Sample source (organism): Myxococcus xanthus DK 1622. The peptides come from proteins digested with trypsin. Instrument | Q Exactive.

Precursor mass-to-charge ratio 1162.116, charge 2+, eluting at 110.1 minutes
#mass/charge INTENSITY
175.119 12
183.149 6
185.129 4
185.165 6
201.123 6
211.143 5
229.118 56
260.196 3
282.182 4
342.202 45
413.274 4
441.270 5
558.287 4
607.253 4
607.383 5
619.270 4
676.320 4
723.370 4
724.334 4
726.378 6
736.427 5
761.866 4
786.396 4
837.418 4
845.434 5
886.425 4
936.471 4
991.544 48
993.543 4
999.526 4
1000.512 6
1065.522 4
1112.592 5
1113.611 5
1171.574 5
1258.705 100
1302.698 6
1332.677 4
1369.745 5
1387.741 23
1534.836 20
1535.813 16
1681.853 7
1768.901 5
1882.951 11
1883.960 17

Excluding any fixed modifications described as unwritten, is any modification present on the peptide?
Negative.

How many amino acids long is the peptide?
It has 22 residues.

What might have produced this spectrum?
VELVGGSFFEPGLPSAEAYLLK (0.99)

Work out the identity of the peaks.
- y2, 260.196
- y5, 607.383
- y6, 736.427
- y9, 991.544
- y12, 1258.705
- y13, 1387.741
- y14, 1534.836
- y15, 1681.853
- y16, 1768.901
- y18, 1882.951
- y21^2+, 1112.592
- b2, 229.118
- b3, 342.202
- b4, 441.270
- b9, 936.471
- b10, 1065.522
- b13, 1332.677
- y13-H2O, 1369.745
- a2, 201.123
- a4, 413.274
- internal-LP-CO, 183.149
- internal-LP, 211.143
- internal-PSAEAY, 619.270
- y18 iso1, 1883.960

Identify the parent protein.
O-methyltransferase family protein (MXAN_2296, Q1DA06), residues 226 to 247.